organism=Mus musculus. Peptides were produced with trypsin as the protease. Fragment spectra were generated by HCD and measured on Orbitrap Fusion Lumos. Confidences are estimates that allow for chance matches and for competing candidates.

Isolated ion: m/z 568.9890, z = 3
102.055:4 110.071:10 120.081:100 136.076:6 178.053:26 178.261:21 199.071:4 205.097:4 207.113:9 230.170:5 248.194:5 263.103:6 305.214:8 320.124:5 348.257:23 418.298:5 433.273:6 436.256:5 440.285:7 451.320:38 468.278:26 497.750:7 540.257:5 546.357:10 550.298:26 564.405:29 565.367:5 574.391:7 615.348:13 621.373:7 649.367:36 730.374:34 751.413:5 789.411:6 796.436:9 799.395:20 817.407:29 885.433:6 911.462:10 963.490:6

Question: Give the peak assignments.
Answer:
  451.320 y1
  564.405 y2
  436.256 b1
  550.298 b2
  649.367 b3
  796.436 b4
  911.462 b5
  621.373 a3
  263.103 int FD
  102.055 immonium E
  120.081 immonium F
  305.214 intact tag

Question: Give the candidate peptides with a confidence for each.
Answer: {"(tmtpro)-MNVFDTELK(tmtpro)": "almost certain"}

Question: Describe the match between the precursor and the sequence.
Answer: Calculated m/z 568.9877 implies an error of +2.2 ppm.

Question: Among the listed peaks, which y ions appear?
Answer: y1 and y2.

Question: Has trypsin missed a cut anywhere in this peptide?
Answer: No missed sites.